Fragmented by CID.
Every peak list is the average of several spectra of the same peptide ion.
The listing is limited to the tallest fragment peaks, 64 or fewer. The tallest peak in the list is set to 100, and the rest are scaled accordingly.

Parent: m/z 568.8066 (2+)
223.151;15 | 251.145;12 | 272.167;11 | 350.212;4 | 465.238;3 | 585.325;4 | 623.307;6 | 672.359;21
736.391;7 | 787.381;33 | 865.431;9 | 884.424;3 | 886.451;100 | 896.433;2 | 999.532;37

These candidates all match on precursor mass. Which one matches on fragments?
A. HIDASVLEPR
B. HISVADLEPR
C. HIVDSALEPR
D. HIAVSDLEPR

C; HIVDSALEPR.

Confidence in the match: 99%
Marked peaks:
y2: 272.167
y5: 585.325
y6: 672.359
y7: 787.381
y8: 886.451
y9: 999.532
b2: 251.145
b3: 350.212
b4: 465.238
b6: 623.307
b7: 736.391
b8: 865.431
a2: 223.151